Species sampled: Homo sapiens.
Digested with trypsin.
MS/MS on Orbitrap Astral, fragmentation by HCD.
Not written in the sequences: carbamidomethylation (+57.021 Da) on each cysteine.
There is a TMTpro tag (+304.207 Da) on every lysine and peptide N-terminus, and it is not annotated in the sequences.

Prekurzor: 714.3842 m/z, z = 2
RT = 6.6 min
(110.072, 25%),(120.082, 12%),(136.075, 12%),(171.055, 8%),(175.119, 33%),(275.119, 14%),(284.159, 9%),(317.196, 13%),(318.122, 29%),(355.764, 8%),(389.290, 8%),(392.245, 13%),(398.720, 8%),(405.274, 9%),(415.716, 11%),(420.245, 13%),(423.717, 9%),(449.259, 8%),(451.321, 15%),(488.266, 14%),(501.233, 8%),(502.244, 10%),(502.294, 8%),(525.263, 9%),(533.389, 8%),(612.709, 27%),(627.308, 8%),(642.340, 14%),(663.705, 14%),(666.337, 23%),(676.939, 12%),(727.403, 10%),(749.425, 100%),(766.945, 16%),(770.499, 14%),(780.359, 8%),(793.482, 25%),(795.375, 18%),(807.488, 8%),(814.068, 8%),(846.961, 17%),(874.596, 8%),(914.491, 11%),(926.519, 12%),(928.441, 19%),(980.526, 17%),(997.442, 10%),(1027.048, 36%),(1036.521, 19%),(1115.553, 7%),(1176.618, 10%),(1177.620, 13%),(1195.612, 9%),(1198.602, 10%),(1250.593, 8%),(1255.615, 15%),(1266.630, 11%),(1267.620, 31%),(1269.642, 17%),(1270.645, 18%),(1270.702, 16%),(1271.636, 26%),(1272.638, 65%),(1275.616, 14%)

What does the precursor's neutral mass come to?
With 1.00728 as the proton mass, (m/z − 1.00728) × 2 = 1426.754 Da.

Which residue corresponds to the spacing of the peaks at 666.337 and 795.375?
Measured gap 129.038 versus residue mass 129.043: a match to glutamate (E).

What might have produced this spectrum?
SQIEFALCR (confidence 99%)

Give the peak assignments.
175.12 y1 | 666.34 y5 | 795.38 y6 | 1036.52 y8 | 392.25 b1 | 980.53 b6 | 318.12 y2-NH3 | 502.24 y4-NH3 | 502.29 b2-H2O | 120.08 imm F

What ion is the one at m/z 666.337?
Peak at m/z 666.337, assigned y5: the last 5 residues (FALCR), charge 1+.

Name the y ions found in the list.
y1, y5, y6 and y8.